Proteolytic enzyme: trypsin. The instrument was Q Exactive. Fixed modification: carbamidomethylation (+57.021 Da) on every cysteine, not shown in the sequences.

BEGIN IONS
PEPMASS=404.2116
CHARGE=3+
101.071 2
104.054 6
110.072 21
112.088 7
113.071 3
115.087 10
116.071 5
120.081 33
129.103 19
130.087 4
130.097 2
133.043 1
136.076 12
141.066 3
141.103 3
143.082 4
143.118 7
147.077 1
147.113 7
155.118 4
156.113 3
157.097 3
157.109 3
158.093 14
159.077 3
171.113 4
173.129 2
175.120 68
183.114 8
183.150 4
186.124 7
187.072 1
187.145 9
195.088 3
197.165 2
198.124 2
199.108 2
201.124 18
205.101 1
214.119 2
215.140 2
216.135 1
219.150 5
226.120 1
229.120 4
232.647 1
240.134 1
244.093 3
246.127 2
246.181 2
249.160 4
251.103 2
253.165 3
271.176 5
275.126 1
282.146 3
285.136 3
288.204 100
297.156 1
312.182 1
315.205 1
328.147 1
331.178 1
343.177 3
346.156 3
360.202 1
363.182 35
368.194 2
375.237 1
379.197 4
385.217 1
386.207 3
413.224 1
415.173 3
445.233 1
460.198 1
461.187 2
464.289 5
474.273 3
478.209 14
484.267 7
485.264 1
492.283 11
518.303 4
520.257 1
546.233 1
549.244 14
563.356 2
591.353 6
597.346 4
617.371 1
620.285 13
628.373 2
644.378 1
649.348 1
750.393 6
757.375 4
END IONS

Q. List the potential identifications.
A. KSYIVAADGMR
Estimated probability: 0.99
Could also be: -

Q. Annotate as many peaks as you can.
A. 104.05 (imm M); 112.09 (imm R-NH3); 136.08 (imm Y); 157.11 (y1-H2O); 158.09 (y1-NH3); 175.12 (y1); 198.12 (b2-H2O); 199.11 (b2-NH3); 216.14 (b2); 244.09 (internal ADG); 275.13 (y5++); 346.16 (y3-NH3); 363.18 (y3); 379.20 (b3); 460.20 (y4-H2O); 461.19 (y4-NH3); 464.29 (a4); 474.27 (b4-H2O); 478.21 (y4); 492.28 (b4); 549.24 (y5); 563.36 (a5); 591.35 (b5); 620.29 (y6); 644.38 (b6-H2O)

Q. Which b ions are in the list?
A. b2, b3, b4 and b5.

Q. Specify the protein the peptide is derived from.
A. Large ribosomal subunit protein uL2m (rml2, Q7SCX7), residues 165 to 175.